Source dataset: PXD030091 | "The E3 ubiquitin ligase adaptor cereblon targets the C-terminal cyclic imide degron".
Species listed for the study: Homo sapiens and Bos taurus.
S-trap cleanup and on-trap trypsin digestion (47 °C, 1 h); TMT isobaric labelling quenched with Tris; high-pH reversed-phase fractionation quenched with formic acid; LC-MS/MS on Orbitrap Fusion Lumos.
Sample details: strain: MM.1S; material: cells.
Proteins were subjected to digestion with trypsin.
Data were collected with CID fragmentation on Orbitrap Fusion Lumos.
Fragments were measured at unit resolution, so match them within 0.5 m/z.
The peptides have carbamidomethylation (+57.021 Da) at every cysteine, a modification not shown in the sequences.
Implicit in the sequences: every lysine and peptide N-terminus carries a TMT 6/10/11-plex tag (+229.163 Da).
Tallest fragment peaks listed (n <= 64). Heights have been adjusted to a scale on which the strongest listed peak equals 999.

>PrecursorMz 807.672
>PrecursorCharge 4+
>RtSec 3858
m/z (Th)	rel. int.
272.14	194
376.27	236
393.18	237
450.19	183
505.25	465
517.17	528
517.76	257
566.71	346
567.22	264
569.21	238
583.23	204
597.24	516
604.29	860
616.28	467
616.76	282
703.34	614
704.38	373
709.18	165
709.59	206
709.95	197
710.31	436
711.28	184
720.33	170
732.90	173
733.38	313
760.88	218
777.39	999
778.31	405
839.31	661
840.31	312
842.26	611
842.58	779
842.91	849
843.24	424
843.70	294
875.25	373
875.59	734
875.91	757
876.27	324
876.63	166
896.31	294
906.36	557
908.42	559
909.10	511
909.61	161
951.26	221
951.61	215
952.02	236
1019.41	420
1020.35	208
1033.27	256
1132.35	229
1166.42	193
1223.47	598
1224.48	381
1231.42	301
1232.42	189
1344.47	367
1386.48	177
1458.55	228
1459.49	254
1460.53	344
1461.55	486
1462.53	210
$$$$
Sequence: MRGETTLWNPGCDHAGIATQVVVEK (0.90)
Mods: only the fixed ones
Molecular formula: C134[13C]8H229N37[15N]2O42S2
Theoretical neutral mass: 3226.6633 Da
Intensity explained: 22%
Neutral mass: 3226.659 Da
Residues the ladder does not order: M1-R2, G3-I17, A18-V22
Ions assigned: y1 at 376.27, y2 at 505.25, y3 at 604.29, b2 at 517.17, b17^3+ at 709.59, b22^3+ at 875.59, b23^3+ at 908.42, b24^3+ at 951.61, y4 or b4 at 703.34, y21^3+ or b21^3+ at 842.58